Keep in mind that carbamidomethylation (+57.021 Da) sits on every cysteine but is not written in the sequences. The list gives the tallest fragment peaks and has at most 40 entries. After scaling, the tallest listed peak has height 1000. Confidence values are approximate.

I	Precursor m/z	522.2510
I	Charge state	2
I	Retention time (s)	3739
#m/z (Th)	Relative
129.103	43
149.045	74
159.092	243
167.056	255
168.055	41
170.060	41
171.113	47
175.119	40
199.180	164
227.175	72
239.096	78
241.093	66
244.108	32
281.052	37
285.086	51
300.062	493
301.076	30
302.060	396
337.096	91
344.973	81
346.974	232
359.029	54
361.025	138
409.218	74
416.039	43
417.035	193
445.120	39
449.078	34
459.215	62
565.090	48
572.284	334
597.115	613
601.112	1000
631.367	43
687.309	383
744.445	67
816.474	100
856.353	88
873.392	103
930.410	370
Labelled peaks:
- 175.119: y1
- 409.218: y3
- 572.284: y4
- 687.309: y5
- 873.392: y6
- 930.410: y7
- 171.113: b2
- 856.353: y6-NH3
- 159.092: immonium W
Likeliest peptide: LGWDYSFR
Estimated probability: 99%
Modified residues: none; Elemental formula: C50H66N12O13; Theoretical neutral mass: 1042.4872 Da; Mass error: +0.2 ppm; Backbone bonds with an ion: 6 of 7; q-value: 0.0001; Source protein: Mitochondrial import receptor subunit TOM40, putative (PF3D7_0617000, C6KT11); Residues: 314-321; Observed mass: 1042.487 Da

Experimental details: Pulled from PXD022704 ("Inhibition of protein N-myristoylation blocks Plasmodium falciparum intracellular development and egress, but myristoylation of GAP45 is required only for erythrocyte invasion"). Taxon: Plasmodium falciparum 3D7. The sample: strain: 3D7; material: schizont-stage parasites (saponin-lysed infected erythrocytes); treatment: vehicle (DMSO); time: 11 hours labelling, 34 to 45 hours post-invasion; medium: RPMI 1640 with Albumax II; extract: YnMyr-labelled proteins, neutravidin enriched. Enzyme: trypsin. Recorded on Q Exactive.